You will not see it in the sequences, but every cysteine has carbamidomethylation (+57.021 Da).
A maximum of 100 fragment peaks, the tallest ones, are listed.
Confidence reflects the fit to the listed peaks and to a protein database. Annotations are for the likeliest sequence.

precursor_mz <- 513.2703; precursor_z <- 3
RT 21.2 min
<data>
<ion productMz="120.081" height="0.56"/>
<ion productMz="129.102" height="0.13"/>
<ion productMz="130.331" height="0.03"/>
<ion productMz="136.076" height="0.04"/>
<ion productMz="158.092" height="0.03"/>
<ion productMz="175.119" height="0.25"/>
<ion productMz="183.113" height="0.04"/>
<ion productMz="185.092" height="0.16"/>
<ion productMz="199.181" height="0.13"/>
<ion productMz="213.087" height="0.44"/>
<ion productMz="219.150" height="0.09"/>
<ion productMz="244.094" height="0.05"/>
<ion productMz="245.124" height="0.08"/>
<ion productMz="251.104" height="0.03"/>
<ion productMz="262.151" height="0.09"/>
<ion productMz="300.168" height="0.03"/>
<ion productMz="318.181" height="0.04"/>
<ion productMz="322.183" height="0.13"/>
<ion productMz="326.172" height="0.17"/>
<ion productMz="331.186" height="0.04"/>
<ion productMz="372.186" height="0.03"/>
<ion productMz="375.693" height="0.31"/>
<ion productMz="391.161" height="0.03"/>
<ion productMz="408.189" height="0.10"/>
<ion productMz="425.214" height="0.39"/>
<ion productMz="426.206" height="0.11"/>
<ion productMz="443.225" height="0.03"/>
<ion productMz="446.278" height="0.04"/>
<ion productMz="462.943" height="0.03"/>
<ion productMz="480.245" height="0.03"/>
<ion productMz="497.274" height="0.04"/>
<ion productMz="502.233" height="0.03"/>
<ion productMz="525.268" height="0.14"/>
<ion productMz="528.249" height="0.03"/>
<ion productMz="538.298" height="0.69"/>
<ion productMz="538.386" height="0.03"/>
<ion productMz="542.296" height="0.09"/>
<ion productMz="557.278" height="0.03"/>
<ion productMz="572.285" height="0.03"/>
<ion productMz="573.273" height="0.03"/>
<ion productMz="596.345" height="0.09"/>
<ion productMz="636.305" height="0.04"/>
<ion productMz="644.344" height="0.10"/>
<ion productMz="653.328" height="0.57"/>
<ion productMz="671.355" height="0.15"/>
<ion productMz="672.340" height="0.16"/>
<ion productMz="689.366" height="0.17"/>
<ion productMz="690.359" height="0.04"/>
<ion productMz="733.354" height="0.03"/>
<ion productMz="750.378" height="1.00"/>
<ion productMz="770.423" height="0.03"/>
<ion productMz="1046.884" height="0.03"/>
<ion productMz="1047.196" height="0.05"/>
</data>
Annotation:
y6: 750.378
y4: 538.298
y5: 653.328
Imm-F: 120.081
PD internal: 213.087
y3: 425.214
y6^2+: 375.693
y1: 175.119
PDI internal: 326.172
b6: 689.366
b6-NH3: 672.340
PD-CO internal: 185.092
b6-H2O: 671.355
b5-NH3: 525.268
y3-NH3: 408.189
y2: 262.151
b5: 542.296
y2-NH3: 245.124
b2: 244.094
Imm-Y: 136.076
AVF internal: 318.181
KAVF internal: 446.278
y5-NH3: 636.305
y6-NH3: 733.354
b4: 443.225
YS internal: 251.104
y1-NH3: 158.092
b7-H2O: 770.423
b3: 372.186
Candidate peptides:
  QDKAVFVPDIYSR (high, 99%)
Mods: none; Formula: C70H108N18O21; Monoisotopic mass: 1536.7936 Da; Precursor mass error: -3.0 ppm; Explained intensity: 82%; Backbone bonds with an ion: 11 of 12; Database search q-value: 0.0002; Protein's organism: Homo sapiens; Observed mass: 1536.789 Da; Order not fixed by the main ion series: Q1-D2

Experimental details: Species of origin: Homo sapiens. Recorded for this sample: strain: HEK293; material: immunoprecipitated Myc-VASP gel band; genotype: overexpression of Myc-tagged human VASP; treatment: MG-132; dose: 10 µM; time: 1 h; extract: Myc immunoprecipitation. The protein sample was treated with trypsin for digestion. The instrument in this experiment was Q Exactive HF; ions were fragmented by HCD.